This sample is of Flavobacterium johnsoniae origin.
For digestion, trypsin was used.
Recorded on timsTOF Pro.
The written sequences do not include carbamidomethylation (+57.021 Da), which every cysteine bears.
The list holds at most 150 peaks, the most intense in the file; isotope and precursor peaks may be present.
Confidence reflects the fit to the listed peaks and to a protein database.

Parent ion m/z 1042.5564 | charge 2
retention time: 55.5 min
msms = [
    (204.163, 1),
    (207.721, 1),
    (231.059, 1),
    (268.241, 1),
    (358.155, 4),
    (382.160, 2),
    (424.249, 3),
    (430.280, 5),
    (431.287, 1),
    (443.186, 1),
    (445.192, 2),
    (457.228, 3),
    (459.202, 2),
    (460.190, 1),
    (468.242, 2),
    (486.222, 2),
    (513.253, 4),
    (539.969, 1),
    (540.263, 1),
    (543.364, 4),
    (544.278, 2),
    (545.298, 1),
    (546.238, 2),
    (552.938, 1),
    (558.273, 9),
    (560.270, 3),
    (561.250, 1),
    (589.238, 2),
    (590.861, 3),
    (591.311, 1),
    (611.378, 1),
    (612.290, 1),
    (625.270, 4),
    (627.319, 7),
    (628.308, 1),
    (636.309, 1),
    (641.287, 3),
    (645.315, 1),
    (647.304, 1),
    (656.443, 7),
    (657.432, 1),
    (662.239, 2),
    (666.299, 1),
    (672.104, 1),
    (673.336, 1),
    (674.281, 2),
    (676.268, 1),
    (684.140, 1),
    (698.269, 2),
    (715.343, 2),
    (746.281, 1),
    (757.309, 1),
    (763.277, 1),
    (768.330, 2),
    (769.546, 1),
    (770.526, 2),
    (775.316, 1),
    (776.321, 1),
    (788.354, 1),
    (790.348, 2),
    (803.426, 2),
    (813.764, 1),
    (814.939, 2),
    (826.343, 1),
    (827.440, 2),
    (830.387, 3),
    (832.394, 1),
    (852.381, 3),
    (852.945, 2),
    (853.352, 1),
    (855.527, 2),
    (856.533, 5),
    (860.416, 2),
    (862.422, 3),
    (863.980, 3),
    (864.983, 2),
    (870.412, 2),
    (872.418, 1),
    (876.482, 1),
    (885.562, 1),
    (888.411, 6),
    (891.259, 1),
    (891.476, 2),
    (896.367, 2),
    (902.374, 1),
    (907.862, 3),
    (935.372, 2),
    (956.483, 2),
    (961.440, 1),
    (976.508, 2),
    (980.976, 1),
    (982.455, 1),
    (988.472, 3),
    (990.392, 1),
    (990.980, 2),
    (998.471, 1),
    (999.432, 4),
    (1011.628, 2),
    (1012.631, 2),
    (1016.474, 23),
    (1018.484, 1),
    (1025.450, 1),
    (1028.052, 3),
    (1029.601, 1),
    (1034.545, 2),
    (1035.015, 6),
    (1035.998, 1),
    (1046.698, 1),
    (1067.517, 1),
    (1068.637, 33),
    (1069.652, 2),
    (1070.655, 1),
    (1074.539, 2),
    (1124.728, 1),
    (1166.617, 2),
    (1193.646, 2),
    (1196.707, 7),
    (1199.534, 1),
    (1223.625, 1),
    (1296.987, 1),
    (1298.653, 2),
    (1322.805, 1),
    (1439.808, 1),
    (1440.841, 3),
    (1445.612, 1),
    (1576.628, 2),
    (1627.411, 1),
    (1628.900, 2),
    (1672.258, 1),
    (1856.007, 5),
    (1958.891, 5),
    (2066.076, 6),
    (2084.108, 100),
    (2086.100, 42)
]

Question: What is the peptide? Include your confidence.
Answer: LDEVTSGWQPSDLIIIAAR (confident, 99%)

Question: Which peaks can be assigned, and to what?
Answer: y4 (430.280) | y5 (543.364) | y6 (656.443) | y7 (769.546) | y10 (1068.637) | y11 (1196.707) | y13 (1439.808) | y16 2+ (863.980) | y17 (1856.007) | b3 (358.155) | b4 (457.228) | b5 (558.273) | b6 (645.315) | b8 (888.411) | b9 (1016.474) | b5-H2O (540.263) | b8-H2O (870.412) | b9-H2O (998.471) | b9-NH3 (999.432) | a8 (860.416) | a9 (988.472) | precursor (2084.108) | internal DEVT (445.192) | internal SGWQ (459.202) | y4 iso1 (431.287)

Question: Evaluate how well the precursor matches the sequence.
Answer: From the calculated m/z, 1042.5548, an error of +1.6 ppm follows.

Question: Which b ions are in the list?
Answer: b3, b4, b5, b6, b8 and b9.

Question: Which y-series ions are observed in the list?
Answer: y4, y5, y6, y7, y10, y11, y13, y16 and y17.

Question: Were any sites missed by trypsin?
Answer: None were missed.